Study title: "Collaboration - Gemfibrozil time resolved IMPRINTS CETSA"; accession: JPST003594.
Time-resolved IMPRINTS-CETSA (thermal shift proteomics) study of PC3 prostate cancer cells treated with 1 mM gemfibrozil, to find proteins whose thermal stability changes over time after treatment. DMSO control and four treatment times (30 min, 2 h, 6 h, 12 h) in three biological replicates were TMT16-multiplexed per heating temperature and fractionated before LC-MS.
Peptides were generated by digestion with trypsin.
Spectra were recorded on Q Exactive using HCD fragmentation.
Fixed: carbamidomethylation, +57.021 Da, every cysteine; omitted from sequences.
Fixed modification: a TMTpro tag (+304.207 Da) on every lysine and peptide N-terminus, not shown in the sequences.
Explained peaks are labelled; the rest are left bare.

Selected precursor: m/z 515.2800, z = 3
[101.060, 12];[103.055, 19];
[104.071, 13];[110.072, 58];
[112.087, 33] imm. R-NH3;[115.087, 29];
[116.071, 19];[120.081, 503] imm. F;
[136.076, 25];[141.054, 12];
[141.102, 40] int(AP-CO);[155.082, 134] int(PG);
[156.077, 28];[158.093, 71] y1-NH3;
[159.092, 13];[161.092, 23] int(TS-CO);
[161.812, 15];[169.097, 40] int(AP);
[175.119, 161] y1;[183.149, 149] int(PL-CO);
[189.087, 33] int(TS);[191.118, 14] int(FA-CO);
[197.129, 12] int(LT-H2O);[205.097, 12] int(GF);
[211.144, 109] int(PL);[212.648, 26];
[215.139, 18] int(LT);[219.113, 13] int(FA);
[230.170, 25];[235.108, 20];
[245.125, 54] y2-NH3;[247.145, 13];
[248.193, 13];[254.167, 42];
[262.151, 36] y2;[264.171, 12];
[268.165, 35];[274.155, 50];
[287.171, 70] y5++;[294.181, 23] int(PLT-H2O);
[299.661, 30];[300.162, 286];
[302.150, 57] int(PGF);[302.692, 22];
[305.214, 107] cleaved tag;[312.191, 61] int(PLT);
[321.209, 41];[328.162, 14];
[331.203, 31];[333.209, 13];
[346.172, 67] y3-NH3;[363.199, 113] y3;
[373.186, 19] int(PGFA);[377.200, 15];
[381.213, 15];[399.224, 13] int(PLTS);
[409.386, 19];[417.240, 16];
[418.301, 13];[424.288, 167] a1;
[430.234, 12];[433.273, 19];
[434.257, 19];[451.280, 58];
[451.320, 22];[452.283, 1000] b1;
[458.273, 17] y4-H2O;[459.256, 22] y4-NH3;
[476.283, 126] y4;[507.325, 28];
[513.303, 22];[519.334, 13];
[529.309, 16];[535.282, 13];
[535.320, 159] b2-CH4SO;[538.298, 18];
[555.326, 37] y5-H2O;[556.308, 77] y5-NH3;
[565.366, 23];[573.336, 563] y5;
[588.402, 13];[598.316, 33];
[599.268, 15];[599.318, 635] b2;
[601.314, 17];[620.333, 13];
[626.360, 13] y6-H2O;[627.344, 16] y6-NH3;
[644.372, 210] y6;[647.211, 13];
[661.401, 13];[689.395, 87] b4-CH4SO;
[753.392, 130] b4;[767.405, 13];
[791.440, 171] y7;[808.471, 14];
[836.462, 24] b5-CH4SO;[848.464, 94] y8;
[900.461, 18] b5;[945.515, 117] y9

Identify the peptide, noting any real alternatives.
FM[+15.9949]PGFAPLTSR [0.99]

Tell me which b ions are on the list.
b1, b2, b4 and b5.